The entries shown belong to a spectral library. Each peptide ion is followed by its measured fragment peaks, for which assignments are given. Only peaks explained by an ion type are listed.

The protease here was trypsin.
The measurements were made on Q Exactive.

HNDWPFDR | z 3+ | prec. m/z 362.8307
110.0717 / 21 [Imm-H]; 120.0812 / 100 [Imm-F]; 158.0926 / 2 [y(1)-NH3]; 175.1189 / 13 [y(1)]; 217.1330 / 8 [internal PF-CO]; 245.1280 / 5 [internal PF]; 252.1088 / 5 [b(2)]; 273.1191 / 1 [y(2)-NH3];
290.1462 / 2 [y(2)]; 349.1248 / 4 [b(3)-H2O]; 367.1332 / 4 [b(3)]; 437.2144 / 7 [y(3)]; 534.2671 / 5 [y(4)]
Confidence in the match: 0.99

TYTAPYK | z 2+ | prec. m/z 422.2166
129.1025 / 22 [y(1)-H2O]; 130.0863 / 14 [y(1)-NH3]; 136.0759 / 77 [Imm-Y]; 147.1127 / 27 [y(1)]; 169.0965 / 4 [internal AP]; 233.1282 / 33 [internal PY-CO]; 237.1232 / 100 [a(2)]; 261.1249 / 16 [internal PY];
265.1182 / 3 [b(2)]; 310.1768 / 25 [y(2)]; 389.2161 / 12 [y(3)-H2O]; 407.2280 / 66 [y(3)]; 478.2634 / 11 [y(4)]; 579.3102 / 8 [y(5)]
Confidence in the match: 0.98

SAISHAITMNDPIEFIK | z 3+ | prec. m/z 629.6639
102.0555 / 12 [Imm-E]; 104.0537 / 29 [Imm-M]; 110.0721 / 36 [Imm-H]; 120.0813 / 100 [Imm-F]; 129.1027 / 54 [y(1)-H2O]; 130.0866 / 23 [y(1)-NH3]; 147.1133 / 34 [y(1)]; 159.0771 / 13 [b(2)];
183.1494 / 28 [internal PI-CO]; 201.1242 / 17 [internal IS]; 209.1046 / 10 [internal HA]; 211.1449 / 15 [internal PI]; 215.1401 / 7 [internal IT]; 225.0985 / 11 [internal SH]; 233.1659 / 12 [internal FI-CO]; 243.1339 / 11 [internal IE];
244.1669 / 11 [a(3)]; 260.1987 / 8 [y(2)]; 261.1590 / 35 [internal FI]; 277.1194 / 8 [internal EF]; 296.1364 / 18 [internal SHA]; 340.1885 / 34 [internal PIE]; 407.2659 / 15 [y(3)]; 409.2200 / 12 [internal AISH];
487.2569 / 18 [internal PIEF]; 496.2536 / 9 [b(5)]; 536.3082 / 17 [y(4)]; 567.2896 / 38 [b(6)]; 680.3658 / 15 [b(7)]; 746.4459 / 33 [y(6)]; 763.4154 / 26 [b(8)-H2O]
Confidence in the match: 0.99

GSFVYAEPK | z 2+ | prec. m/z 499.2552
101.1080 / 2 [Imm-K]; 120.0813 / 100 [Imm-F]; 127.0507 / 2 [b(2)-H2O]; 129.1027 / 11 [y(1)-H2O]; 130.0866 / 3 [y(1)-NH3]; 136.0762 / 11 [Imm-Y]; 145.0612 / 2 [b(2)]; 147.1131 / 8 [y(1)];
201.0874 / 1 [internal AE]; 207.1134 / 8 [internal SF-CO]; 219.1496 / 13 [internal FV-CO]; 226.1558 / 9 [y(2)-H2O]; 235.1083 / 8 [internal SF]; 235.1443 / 4 [internal VY-CO]; 244.1660 / 59 [y(2)]; 247.1450 / 2 [internal FV];
263.1401 / 5 [internal VY]; 274.1193 / 16 [b(3)-H2O]; 292.1299 / 3 [b(3)]; 334.1772 / 3 [internal SFV]; 355.1984 / 14 [y(3)-H2O]; 364.1507 / 3 [internal YAE]; 444.2476 / 6 [y(4)]; 607.3102 / 22 [y(5)];
706.3776 / 9 [y(6)]
Confidence in the match: 0.99